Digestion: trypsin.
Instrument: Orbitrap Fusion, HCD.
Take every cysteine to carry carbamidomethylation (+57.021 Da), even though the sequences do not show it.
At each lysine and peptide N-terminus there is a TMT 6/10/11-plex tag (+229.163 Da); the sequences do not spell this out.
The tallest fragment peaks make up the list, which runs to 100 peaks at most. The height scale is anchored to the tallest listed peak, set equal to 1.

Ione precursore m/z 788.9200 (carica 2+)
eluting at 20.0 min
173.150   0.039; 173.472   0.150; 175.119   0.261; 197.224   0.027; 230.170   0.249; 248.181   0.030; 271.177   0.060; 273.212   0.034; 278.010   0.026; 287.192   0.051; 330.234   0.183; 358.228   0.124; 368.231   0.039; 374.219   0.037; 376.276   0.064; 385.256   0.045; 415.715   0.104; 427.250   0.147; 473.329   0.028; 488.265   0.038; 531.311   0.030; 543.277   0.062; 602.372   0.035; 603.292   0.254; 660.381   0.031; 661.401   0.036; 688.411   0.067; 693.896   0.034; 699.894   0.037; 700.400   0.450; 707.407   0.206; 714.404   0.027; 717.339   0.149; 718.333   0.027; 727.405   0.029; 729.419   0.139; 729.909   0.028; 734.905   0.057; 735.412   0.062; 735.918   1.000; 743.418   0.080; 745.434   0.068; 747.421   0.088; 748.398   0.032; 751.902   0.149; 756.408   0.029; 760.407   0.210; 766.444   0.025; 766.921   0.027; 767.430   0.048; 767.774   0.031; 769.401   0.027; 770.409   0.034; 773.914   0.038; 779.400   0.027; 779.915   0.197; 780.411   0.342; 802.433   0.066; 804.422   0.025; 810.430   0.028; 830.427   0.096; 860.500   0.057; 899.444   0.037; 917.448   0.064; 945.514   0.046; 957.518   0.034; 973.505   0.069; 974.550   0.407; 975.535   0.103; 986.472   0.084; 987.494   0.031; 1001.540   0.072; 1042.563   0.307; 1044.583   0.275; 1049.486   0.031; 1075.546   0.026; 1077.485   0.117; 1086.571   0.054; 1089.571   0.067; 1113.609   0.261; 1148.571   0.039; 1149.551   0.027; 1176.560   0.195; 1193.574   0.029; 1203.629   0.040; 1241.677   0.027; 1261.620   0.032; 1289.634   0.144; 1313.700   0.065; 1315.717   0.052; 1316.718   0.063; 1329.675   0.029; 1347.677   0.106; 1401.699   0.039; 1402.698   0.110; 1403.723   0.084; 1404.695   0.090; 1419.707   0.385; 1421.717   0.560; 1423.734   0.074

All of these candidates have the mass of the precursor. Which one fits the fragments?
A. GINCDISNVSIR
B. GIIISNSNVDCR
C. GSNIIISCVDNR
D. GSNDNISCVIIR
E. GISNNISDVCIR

GSNDNISCVIIR, listed as D.

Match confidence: 99%
Interpreted peaks:
ion	m/z
y1	175.119
y5	660.381
y6	747.421
y7	860.500
y8	974.550
y9	1089.571
y10	1203.629
b1	287.192
b2	374.219
b3	488.265
b4	603.292
b5	717.339
b6	830.427
b7	917.448
b8	1077.485
b9	1176.560
b10	1289.634
b11	1402.698
y2-NH3	271.177
y6-H2O	729.419
y8-NH3	957.518
b7-H2O	899.444
a8	1049.486
precursor-H2O^2	779.915
precursor-NH3^2	780.411
cleaved tag	230.170